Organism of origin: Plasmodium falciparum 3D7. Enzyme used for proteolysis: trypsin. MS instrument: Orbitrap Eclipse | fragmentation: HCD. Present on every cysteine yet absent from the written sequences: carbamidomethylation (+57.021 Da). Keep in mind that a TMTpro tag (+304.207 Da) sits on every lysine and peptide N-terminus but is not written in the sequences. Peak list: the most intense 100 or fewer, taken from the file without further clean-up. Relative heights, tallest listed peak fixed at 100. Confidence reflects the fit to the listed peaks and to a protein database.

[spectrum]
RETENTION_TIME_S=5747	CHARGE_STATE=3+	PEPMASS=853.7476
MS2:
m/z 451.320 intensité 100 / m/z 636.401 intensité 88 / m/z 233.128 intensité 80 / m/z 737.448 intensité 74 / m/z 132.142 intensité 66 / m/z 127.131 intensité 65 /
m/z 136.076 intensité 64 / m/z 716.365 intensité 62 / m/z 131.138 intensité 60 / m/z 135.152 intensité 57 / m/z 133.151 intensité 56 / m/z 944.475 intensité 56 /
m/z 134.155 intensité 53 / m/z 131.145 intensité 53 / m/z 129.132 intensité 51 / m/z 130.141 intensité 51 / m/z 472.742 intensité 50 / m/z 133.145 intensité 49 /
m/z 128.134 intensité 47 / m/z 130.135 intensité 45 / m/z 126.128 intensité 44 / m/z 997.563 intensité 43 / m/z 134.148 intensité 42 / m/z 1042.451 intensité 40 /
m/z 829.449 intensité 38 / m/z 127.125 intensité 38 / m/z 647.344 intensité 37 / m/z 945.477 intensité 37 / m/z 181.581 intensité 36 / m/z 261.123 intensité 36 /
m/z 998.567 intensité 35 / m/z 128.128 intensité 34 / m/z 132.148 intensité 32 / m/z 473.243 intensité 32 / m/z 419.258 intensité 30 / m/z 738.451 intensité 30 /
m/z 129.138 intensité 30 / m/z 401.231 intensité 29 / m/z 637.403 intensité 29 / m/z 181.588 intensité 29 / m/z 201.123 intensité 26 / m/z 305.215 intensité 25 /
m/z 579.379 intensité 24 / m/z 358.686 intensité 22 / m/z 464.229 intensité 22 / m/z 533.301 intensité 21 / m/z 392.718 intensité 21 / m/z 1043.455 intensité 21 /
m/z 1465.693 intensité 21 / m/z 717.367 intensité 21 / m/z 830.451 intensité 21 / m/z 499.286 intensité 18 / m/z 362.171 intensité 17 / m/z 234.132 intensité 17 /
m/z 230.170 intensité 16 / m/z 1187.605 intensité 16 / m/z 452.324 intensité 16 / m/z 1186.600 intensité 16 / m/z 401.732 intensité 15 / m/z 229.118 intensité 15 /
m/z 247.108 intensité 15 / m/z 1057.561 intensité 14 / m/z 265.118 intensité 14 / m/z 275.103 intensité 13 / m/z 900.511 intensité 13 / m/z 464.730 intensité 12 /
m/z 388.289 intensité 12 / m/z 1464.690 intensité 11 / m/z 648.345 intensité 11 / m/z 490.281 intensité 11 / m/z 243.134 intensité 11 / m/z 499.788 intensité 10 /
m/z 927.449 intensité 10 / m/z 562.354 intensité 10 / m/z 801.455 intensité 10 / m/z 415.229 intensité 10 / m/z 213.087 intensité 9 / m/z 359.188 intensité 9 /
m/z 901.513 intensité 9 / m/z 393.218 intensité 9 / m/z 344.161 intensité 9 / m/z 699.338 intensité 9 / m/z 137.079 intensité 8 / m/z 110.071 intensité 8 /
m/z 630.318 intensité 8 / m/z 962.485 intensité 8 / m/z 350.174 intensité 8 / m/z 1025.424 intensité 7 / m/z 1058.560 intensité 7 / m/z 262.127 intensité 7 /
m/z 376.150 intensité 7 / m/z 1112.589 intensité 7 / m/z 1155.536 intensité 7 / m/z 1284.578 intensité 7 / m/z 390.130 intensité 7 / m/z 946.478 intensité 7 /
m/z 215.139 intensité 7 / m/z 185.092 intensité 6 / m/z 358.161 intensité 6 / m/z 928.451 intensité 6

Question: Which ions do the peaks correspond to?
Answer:
451.32,y1
579.38,y2
636.40,y3
737.45,y4
900.51,y5
997.56,y6
499.29,y6 2+
1112.59,y7
419.26,b1
533.30,b2
647.34,b3
1042.45,b6
1155.54,b7
1284.58,b8
562.35,y2-NH3
490.28,y6-H2O 2+
630.32,b3-NH3
716.37,b4-H3PO4
829.45,b5-H3PO4
944.48,b6-H3PO4
1025.42,b6-NH3
1057.56,b7-H3PO4
1186.60,b8-H3PO4
1464.69,b10-H3PO4
185.09,internal-DP-CO
201.12,internal-ID-CO
213.09,internal-DP
215.14,internal-LE-CO
229.12,internal-ID
233.13,internal-PY-CO
243.13,internal-LE
247.11,internal-YT-H2O
261.12,internal-PY
265.12,internal-YT
344.16,internal-PYT-H2O
358.16,internal-DLE
362.17,internal-PYT
376.15,internal-YDP
136.08,Imm-Y
305.22,cleaved tag
126.13,tag reporter
127.13,tag reporter
127.13,tag reporter
128.13,tag reporter
128.13,tag reporter
129.13,tag reporter
129.14,tag reporter
130.14,tag reporter
130.14,tag reporter
131.14,tag reporter
131.15,tag reporter
132.14,tag reporter
132.15,tag reporter
133.15,tag reporter
133.15,tag reporter
134.15,tag reporter
134.16,tag reporter
135.15,tag reporter
137.08,Imm-Y isotope
234.13,internal-PY-CO isotope
262.13,internal-PY isotope
452.32,y1 isotope
499.79,y6 2+ isotope
637.40,y3 isotope
648.35,b3 isotope
717.37,b4-H3PO4 isotope
738.45,y4 isotope
830.45,b5-H3PO4 isotope
901.51,y5 isotope
945.48,b6-H3PO4 isotope
946.48,b6-H3PO4 2nd isotope
998.57,y6 isotope
1043.46,b6 isotope
1058.56,b7-H3PO4 isotope
1187.61,b8-H3PO4 isotope

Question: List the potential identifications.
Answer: NNNS[+79.9663]IDLEYDPYTGQK (near certain, 99%)

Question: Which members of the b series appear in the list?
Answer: b1, b2, b3, b6, b7 and b8.

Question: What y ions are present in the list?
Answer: y1, y2, y3, y4, y5, y6 and y7.

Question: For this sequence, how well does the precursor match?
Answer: Taking 853.7468 as the calculated m/z, the error equals +0.9 ppm.